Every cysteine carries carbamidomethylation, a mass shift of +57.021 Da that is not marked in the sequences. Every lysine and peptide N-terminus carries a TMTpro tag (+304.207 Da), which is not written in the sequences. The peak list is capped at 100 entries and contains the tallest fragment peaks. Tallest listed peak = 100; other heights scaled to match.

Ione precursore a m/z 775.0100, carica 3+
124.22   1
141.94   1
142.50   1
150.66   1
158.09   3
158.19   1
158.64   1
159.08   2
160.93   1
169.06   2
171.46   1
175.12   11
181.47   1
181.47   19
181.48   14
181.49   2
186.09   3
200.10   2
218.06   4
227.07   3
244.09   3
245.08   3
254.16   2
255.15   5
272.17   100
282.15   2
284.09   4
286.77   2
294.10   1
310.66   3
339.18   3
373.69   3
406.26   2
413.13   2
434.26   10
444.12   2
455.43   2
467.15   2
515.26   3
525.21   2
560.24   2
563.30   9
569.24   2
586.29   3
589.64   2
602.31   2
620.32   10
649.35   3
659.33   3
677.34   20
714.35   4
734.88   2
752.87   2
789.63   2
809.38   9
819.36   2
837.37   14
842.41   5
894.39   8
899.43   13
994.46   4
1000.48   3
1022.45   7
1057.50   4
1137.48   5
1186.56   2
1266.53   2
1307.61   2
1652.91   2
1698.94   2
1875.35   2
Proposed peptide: EEGGCGQDEGTGGAQAQDPR, 0.99
Modifications: only the fixed ones | Calculated monoisotopic mass: 2322.0103 Da | Share of listed intensity explained: 75% | Bond coverage: 17 of 19 | Residues whose order the peaks leave open: G13-A14, Q17-D18
Marked peaks: 158.09 = y1-NH3+ | 159.08 = internal-GT | 175.12 = y1+ | 186.09 = internal-GQ | 200.10 = internal-AQ | 218.06 = internal-GC | 227.07 = internal-DE-H2O | 244.09 = internal-QD | 245.08 = internal-DE | 254.16 = y2-H2O+ | 255.15 = y2-NH3+ | 272.17 = y2+ | 406.26 = a1+ | 434.26 = b1+ | 515.26 = y4+ | 563.30 = b2+ | 586.29 = y5+ | 602.31 = b3-H2O+ | 620.32 = b3+ | 649.35 = a4+ | 659.33 = b4-H2O+ | 677.34 = b4+ | 714.35 = y6+ | 809.38 = a5+ | 819.36 = b5-H2O+ | 837.37 = b5+ | 842.41 = y8+ | 894.39 = b6+ | 899.43 = y9+ | 994.46 = a7+ | 1000.48 = y10+ | 1022.45 = b7+ | 1057.50 = y11+ | 1137.48 = b8+ | 1266.53 = b9+

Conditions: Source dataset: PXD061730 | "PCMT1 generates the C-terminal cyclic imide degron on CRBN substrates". Species in the dataset: Homo sapiens and Mus musculus. Experimental condition: run type: fraction series; material: hippocampus; tmt channels: wild type and Crbn knockout mice (4 each); fraction: 10. Enzyme: trypsin. The fragmentation method was HCD, and the measurements were made on Orbitrap Eclipse.